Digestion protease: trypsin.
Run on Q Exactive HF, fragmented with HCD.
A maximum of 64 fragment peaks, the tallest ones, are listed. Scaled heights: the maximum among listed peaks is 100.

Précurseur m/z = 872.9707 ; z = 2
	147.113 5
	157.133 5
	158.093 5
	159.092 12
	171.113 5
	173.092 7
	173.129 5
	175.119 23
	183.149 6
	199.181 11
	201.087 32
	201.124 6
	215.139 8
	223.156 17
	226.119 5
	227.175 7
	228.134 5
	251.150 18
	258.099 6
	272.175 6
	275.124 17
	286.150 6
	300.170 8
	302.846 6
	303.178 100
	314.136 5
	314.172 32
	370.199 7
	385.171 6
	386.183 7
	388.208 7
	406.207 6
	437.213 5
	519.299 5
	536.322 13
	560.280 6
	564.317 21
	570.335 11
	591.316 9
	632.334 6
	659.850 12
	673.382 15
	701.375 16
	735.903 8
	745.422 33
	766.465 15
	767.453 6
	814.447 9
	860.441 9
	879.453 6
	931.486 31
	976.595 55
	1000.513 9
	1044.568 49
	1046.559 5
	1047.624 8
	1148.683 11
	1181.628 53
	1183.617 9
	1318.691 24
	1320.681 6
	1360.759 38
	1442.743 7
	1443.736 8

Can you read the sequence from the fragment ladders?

The precursor, m/z 872.9707 with charge state 2+, has neutral mass 1743.927 Da.

y series | from C-terminus | start H2O + H+ (19.018):
y1 175.119: +156.101 = R
y2 303.178: +128.059 = Q
y? 632.334: +329.156 = a stretch that the mass alone does not identify
y? 745.422: +113.088 = L/I
y? 860.441: +115.019 = D
y? 931.486: +71.045 = A
y? 1044.568: +113.082 = L/I
y? 1181.628: +137.060 = H
y? 1318.691: +137.063 = H
From the last y ion to the intact peptide (MH+): 426.24 = a stretch that the mass alone does not identify

With a proton (1.007) as the starting point, the b ladder from the N-terminus reads:
b2 201.087: +200.080 = a gap that may be A + E, or C + P (this step gives no order)
b3 314.172: +113.085 = L/I
b5 564.317: +250.145 = a gap that may be H + L/I (this step gives no order)
b6 701.375: +137.058 = H
b7 814.447: +113.072 = L/I
b? 1000.513: +186.066 = a gap that may be W, or A + D, or E + G (this step gives no order)
b? 1442.743: +442.230 = a stretch that the mass alone does not identify
(MH+ - H2O) less the final b ion: 284.18 = a gap that may be K + R (this step gives no order)

The complement of y 1318.691 lies 113.08 from b 314.172: L/I

These singly charged ions give only part of the sequence: [200.080]LLHHLADL[329.156]QR. Any L could be I.

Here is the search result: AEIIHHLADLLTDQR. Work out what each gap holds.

The gap of 200.080 is AE, calculated 200.080.
The gap of 329.156 is LTD, calculated 329.159.
The whole peptide comes to 1743.927 Da, against 1743.927 measured.

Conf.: 0.99
Ions assigned: y1 175.119, y2 303.178, y5 632.334, y6 745.422, y7 860.441, y8 931.486, y9 1044.568, y10 1181.628, y10++ 591.316, y11 1318.691, y11++ 659.850, b2 201.087, b3 314.172, b5 564.317, b6 701.375, b7 814.447, b9 1000.513, b13 1442.743, y1-NH3 158.093, y2-NH3 286.150, a2 173.092, a5 536.322, a6 673.382, int II-CO 199.181, int LT 215.139, int IH-CO 223.156, int II 227.175, int IH 251.150, int HH 275.124, int IHH 388.208, int HLAD 437.213, b13 iso1 1443.736